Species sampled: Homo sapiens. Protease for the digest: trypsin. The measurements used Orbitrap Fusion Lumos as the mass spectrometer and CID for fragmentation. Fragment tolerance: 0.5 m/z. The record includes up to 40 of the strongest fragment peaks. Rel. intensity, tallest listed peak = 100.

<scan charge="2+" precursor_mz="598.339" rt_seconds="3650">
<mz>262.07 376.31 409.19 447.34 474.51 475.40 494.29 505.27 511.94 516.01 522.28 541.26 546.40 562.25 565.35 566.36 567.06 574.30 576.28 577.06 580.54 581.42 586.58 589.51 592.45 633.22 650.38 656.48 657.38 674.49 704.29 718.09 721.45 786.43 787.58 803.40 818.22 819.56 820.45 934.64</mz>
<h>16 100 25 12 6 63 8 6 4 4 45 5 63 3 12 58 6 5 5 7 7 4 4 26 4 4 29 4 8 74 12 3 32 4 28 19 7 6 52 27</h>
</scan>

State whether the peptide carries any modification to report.
Yes, the peptide is modified: oxidation on M2 and a TMT 6/10/11-plex tag on K8.

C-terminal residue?
That is lysine (K).

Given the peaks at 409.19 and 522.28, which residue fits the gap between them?
The step is 113.09; leucine or isoleucine (L/I) has residue mass 113.08 and matches it.

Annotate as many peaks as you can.
376.31	y1
475.40	y2
546.40	y3
674.49	y4
787.58	y5
934.64	y6
262.07	b2
409.19	b3
522.28	b4
650.38	b5
721.45	b6
820.45	b7
656.48	y4-18
657.38	y4-17
505.27	b4-17
633.22	b5-17
704.29	b6-17
803.40	b7-17
494.29	a4
589.51	prec-18^2

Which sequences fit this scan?
#1 NM[Oxidation]FLQAVK[TMT6plex]: almost certain

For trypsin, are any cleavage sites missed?
No missed sites.